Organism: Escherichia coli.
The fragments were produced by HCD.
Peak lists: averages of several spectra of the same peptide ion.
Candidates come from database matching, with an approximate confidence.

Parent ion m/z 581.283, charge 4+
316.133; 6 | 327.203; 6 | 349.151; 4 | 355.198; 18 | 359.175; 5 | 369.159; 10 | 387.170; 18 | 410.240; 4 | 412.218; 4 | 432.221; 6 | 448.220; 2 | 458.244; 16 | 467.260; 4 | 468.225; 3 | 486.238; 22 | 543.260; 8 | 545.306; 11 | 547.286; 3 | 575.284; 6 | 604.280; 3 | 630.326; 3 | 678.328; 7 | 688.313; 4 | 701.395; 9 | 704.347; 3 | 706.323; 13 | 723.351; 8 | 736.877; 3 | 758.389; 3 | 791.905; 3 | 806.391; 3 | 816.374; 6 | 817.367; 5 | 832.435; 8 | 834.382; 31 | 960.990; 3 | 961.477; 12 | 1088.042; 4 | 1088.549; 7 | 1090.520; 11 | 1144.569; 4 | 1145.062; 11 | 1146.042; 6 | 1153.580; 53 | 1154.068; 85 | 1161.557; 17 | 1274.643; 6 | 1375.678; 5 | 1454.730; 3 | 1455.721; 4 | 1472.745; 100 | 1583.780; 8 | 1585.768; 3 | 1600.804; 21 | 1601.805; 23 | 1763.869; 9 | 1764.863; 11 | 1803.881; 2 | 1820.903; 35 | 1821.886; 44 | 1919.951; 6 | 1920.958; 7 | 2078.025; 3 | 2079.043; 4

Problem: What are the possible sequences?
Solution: MPSAVGYQP[Oxidation]TLAEEMGVLQER
ID confidence: very high
Also possible: none

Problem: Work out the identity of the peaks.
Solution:
* 834.382 = b8
* 486.238 = b5
* 387.170 = b4
* 355.198 = int PSAV
* 1161.557 = b11
* 458.244 = a5
* 706.323 = b7
* 961.477 = y8
* 545.306 = y4
* 1090.520 = y9
* 369.159 = b4-H2O
* 701.395 = y6
* 543.260 = b6
* 832.435 = y7
* 678.328 = a7
* 1274.643 = y11
* 432.221 = y3
* 575.284 = int PSAVGY
* 316.133 = b3
* 816.374 = b8-H2O
* 359.175 = a4
* 1375.678 = y12
* 817.367 = b8-H2O iso1
* 349.151 = int GYQ
* 688.313 = b7-H2O
* 412.218 = int PSAVG
* 468.225 = b5-H2O
* 806.391 = a8
* 448.220 = int VGYQ